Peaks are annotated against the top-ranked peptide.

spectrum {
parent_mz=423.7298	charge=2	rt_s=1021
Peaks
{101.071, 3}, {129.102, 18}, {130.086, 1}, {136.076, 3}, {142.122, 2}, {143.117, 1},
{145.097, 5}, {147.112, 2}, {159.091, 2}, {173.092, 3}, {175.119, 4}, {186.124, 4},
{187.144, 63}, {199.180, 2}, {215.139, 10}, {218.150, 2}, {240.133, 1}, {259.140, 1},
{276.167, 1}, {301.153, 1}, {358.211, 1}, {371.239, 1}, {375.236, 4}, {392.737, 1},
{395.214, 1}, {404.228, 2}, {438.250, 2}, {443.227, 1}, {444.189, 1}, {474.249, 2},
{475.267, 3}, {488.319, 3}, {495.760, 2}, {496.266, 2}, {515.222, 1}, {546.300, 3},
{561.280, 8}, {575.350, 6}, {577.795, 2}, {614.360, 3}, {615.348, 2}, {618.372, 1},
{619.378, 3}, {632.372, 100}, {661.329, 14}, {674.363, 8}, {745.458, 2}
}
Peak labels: 175.12 is y1 +R, 371.24 is y3 +PV, 474.25 is y4 +C, 561.28 is y5 +S, 674.36 is y6 +L, 173.09 is b2 +TA, 145.10 is a2
Assignment: TALSCPVR
Posterior probability: 90%
Chemical formula: C35H63N11O11S
Calculated monoisotopic mass: 845.4429 Da
Error: +2.5 ppm
Protein's organism: Akkermansia muciniphila
Precursor neutral mass: 845.445 Da
Stretches of unproven order: T1-A2, P6-V7
Likely co-fragmented peptide: TIGSIVTR, 2+, precursor 423.76. Ions: 215.14 is b2, 276.17 is y2, 375.24 is y3, 488.32 is y4, 575.35 is y5, 632.37 is y6, 745.46 is y7

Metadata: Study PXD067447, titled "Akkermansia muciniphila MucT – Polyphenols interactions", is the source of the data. Derived from Akkermansia muciniphila ATCC BAA-835. Sample details: strain: MucT (ATCC BAA-835); material: cells; medium: basal medium; treatment: vehicle control; time: 21 h. The proteins were cleaved with trypsin. Mass spectrometer Orbitrap Exploris 480, fragmentation HCD.